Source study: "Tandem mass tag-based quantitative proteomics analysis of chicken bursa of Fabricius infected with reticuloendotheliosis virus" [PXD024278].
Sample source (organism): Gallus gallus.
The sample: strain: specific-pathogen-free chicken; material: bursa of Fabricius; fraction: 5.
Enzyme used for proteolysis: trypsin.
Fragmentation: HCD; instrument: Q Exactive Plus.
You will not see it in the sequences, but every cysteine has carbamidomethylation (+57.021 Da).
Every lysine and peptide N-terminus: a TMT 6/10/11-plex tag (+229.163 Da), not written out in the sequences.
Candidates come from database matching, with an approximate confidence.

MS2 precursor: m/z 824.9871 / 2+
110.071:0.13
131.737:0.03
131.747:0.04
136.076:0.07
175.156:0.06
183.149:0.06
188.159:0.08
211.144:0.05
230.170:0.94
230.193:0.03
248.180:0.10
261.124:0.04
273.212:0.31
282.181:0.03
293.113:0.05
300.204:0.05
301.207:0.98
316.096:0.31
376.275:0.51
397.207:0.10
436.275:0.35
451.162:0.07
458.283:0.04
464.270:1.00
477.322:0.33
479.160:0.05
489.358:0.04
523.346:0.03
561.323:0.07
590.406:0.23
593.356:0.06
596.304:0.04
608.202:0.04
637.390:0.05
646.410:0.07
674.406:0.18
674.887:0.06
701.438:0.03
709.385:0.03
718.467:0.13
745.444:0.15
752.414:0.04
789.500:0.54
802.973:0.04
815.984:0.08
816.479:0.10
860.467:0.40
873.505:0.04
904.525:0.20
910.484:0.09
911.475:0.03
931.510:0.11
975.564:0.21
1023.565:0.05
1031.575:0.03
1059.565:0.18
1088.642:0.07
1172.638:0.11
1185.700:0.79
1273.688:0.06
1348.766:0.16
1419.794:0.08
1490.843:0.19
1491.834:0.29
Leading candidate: AYPLADAQLTK
Posterior probability: 0.99
Other possibilities: n/a
Modifications: only the fixed ones | Theoretical neutral mass: 1647.9602 Da | Share of listed intensity explained: 81% | Bond coverage: 10 of 10 | Measured neutral mass: 1647.960 Da | Order not fixed by the main ion series: none
What each peak is: 136.076 [imm(Y)]; 183.149 [internal-PL-CO]; 211.144 [internal-PL]; 230.170 [cleaved tag]; 261.124 [internal-YP]; 273.212 [a1]; 282.181 [internal-PLA]; 301.207 [b1]; 376.275 [y1]; 397.207 [internal-PLAD]; 436.275 [a2]; 464.270 [b2]; 477.322 [y2]; 561.323 [b3]; 590.406 [y3]; 593.356 [y9 2+]; 596.304 [internal-PLADAQ]; 646.410 [a4]; 674.406 [b4]; 674.887 [y10 2+]; 701.438 [y4-NH3]; 718.467 [y4]; 745.444 [b5]; 789.500 [y5]; 815.984 [precursor-H2O 2+]; 816.479 [precursor-NH3 2+]; 860.467 [b6]; 904.525 [y6]; 931.510 [b7]; 975.564 [y7]; 1031.575 [a8]; 1059.565 [b8]; 1088.642 [y8]; 1172.638 [b9]; 1185.700 [y9]; 1273.688 [b10]; 1348.766 [y10]